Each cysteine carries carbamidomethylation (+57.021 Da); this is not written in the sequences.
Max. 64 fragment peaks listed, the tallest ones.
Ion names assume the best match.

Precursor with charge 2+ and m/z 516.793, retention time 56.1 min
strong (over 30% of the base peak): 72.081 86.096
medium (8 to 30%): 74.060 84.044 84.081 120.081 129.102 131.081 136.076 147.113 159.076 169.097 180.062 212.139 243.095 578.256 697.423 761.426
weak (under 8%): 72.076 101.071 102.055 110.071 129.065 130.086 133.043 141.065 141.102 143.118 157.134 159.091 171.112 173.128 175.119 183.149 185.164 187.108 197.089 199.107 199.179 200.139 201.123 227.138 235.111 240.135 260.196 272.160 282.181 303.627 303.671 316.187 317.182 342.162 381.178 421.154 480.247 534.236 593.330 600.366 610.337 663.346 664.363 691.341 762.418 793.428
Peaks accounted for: 147.113 = y1 +K, 381.178 = y3 +M(+15.99)S, 480.247 = y4 +V, 593.330 = y5 +L, 664.363 = y6 +A, 761.426 = y7 +P, 159.076 = b2 +SA, 272.160 = b3 +L, 129.102 = y1-H2O, 130.086 = y1-NH3, 317.182 = y3-CH4SO, 600.366 = y6-CH4SO, 697.423 = y7-CH4SO, 141.065 = b2-H2O, 131.081 = a2, 141.102 = int. PA-CO, 169.097 = int. PA, 282.181 = int. ALP, 72.081 = immonium V, 84.081 = immonium K-NH3, 86.096 = immonium L/I
Possible peptides:
1. SALPALVM(+15.99)SK 0.99
Formula: C45H81N11O14S
Bonds covered: 7 of 9
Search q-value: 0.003
Protein: Large ribosomal subunit protein uL4 (RPL4, P36578)
Measured neutral mass: 1031.571 Da

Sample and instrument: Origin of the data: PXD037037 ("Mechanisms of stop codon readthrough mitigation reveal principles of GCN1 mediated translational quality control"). The study's record names Caenorhabditis elegans and Homo sapiens. Proteins were cut into peptides with trypsin. Acquisition details: instrument Q Exactive HF, fragmentation HCD.